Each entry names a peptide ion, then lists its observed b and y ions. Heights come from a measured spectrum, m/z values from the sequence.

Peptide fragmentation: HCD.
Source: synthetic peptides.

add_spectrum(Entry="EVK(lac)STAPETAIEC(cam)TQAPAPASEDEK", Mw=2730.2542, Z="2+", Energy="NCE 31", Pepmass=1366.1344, peak_list=[(276.155,842,"y2"),(391.182,670,"y3"),(429.234,848,"b3"),(516.266,1473,"b4"),(520.225,340,"y4"),(607.257,295,"y5"),(622.294,1477,"y12^2"),(688.351,966,"b6"),(744.848,521,"b13^2"),(775.347,6484,"y7"),(943.437,10000,"y9"),(1014.474,1260,"y10"),(1015.494,166,"b9"),(1086.531,1431,"b10"),(1142.532,305,"y11"),(1171.047,305,"b22^2"),(1243.580,1284,"y12")])

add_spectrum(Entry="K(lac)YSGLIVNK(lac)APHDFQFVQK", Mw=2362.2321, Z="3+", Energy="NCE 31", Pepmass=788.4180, peak_list=[(147.113,5405,"y1"),(261.158,111,"y4^2"),(275.171,3755,"y2"),(325.187,68,"y5^2"),(364.187,7837,"b2"),(374.240,1973,"y3"),(417.242,204,"b7^2"),(451.219,6021,"b3"),(508.240,1423,"b4"),(521.308,1652,"y4"),(524.764,350,"y8^2"),(573.291,1761,"y9^2"),(574.322,847,"b9^2"),(608.809,870,"y10^2"),(621.324,2507,"b5"),(649.367,870,"y5"),(708.867,1174,"y11^2"),(734.408,1962,"b6"),(765.889,4526,"y12^2"),(796.435,1301,"y6"),(815.423,5312,"y13^2"),(833.477,314,"b7"),(857.944,256,"b14^2"),(871.965,4272,"y14^2"),(911.462,1236,"y7"),(947.520,2003,"b8"),(957.018,472,"y16^2"),(995.507,95,"b16^2"),(1000.534,6631,"y17^2"),(1048.521,1799,"y8"),(1082.065,174,"y18^2"),(1145.574,10000,"y9"),(1216.611,5166,"y10"),(1416.727,870,"y11"),(1530.770,2484,"y12"),(1567.812,103,"b13"),(1629.838,1464,"y13")])

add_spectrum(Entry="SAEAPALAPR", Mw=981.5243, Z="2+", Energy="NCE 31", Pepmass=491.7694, peak_list=[(159.076,7095,"b2"),(175.119,4163,"y1"),(272.172,2427,"y2"),(288.119,6230,"b3"),(312.695,3870,"y6^2"),(343.209,1354,"y3"),(348.214,396,"y7^2"),(359.156,1471,"b4"),(448.253,1263,"y9^2"),(456.293,1814,"y4"),(527.246,230,"b6"),(527.330,828,"y5"),(624.383,10000,"y6"),(640.330,286,"b7"),(695.420,2246,"y7"),(824.462,2869,"y8"),(895.500,19,"y9")])